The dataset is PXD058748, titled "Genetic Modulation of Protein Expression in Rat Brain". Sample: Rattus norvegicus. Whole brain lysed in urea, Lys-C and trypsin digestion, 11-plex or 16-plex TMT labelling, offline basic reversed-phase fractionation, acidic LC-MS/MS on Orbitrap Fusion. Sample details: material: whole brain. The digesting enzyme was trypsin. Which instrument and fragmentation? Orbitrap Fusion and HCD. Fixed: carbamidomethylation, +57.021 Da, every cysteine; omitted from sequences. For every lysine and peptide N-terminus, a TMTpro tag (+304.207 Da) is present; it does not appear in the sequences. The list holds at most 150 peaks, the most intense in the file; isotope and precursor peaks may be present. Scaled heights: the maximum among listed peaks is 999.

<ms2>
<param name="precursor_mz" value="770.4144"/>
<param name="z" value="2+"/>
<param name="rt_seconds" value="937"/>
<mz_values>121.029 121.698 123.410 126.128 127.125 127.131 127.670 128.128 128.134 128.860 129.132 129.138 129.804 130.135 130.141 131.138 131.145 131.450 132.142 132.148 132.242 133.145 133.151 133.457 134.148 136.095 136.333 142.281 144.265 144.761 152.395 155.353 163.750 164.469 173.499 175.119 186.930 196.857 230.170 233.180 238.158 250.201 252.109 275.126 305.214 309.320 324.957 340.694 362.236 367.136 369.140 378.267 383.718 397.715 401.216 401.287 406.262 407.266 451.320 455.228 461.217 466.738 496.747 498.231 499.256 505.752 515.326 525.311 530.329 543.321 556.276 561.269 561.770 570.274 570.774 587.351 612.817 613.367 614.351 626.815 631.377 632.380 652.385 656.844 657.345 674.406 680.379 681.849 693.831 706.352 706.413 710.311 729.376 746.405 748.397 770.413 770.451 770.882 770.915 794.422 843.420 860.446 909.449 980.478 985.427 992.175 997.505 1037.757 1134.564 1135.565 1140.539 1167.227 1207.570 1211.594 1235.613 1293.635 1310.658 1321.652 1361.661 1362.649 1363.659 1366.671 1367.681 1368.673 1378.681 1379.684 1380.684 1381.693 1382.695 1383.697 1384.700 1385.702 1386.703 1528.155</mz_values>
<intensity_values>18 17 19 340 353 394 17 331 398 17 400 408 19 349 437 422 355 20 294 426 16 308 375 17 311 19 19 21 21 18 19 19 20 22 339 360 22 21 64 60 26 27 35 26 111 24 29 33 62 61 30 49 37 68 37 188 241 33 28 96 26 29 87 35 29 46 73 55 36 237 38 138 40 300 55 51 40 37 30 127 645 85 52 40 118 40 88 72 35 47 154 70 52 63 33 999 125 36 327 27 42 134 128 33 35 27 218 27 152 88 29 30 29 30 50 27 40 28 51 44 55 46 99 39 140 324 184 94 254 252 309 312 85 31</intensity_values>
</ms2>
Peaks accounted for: 126.128 reporter, 127.125 reporter, 127.131 reporter, 128.128 reporter, 128.134 reporter, 129.132 reporter, 129.138 reporter, 130.135 reporter, 130.141 reporter, 131.138 reporter, 131.145 reporter, 132.142 reporter, 132.148 reporter, 133.145 reporter, 133.151 reporter, 134.148 reporter, 175.119 y1, 252.109 internal HN, 275.126 internal HH, 305.214 whole tag, 367.136 internal HND, 378.267 a1, 401.287 y3, 406.262 b1, 407.266 b1 M+1, 455.228 b5++, 496.747 b6-H2O++, 499.256 y8++, 505.752 b6++, 515.326 a2, 525.311 b2-H2O, 530.329 y4, 543.321 b2, 561.269 b7-H2O++, 561.770 b7-H2O++ M+1, 570.274 b7++, 570.774 b7++ M+1, 613.367 y5-H2O, 614.351 y5-NH3, 626.815 b8++, 631.377 y5, 632.380 y5 M+1, 652.385 a3, 680.379 b3, 729.376 y6-NH3, 746.405 y6, 770.413 precursor++, 770.915 precursor++ M+1, 794.422 b4, 843.420 y7-NH3, 860.446 y7, 909.449 b5, 980.478 y8-NH3, 997.505 y8, 1134.564 y9, 1135.565 y9 M+1
Putative peptide: THHNDTELIR
Estimated confidence: firm
Other possibilities: none close
Modifications: only the fixed ones
Calculated monoisotopic mass: 1538.8126 Da
Share of listed intensity explained: 70%
Bond coverage: 9 of 9
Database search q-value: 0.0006
Organism: Rattus norvegicus
Observed mass: 1538.814 Da
Residues whose order the peaks leave open: none